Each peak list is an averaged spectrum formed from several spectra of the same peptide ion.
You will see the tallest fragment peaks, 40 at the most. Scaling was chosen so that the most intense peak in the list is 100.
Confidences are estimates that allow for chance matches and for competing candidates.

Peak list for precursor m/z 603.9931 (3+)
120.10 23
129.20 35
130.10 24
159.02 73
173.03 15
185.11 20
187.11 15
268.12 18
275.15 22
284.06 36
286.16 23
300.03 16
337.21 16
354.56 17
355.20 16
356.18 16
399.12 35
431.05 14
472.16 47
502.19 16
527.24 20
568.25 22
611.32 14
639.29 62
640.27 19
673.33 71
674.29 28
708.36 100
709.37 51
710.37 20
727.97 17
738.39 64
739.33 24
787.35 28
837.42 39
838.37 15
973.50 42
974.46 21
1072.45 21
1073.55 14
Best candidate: KGGLPDAVVWNPWDKK (prob. 99%)
Theoretical neutral mass: 1808.9574 Da | Intensity explained: 53% | Backbone bonds with an ion: 8 of 15 | Residues the ladder does not order: K1-L4, P5-D6, P12-D14
Fragment annotation: 159.02 is imm W | 673.33 is y5 | 738.39 is b8 | 639.29 is b7 | 973.50 is y7 | 837.42 is b9 | 674.29 is y5 13C | 787.35 is y6 | 739.33 is b8 13C | 568.25 is b6 | 275.15 is y2 | 974.46 is y7 13C | 1072.45 is y8 | 640.27 is b7 13C | 727.97 is y12^2+ | 337.21 is y5^2+ | 356.18 is b4 | 838.37 is b9 13C | 611.32 is a7 | 1073.55 is y8 13C

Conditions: Source species: Zea mays. Fragment ions were generated by HCD. Fragment m/z values are accurate only to about 0.5.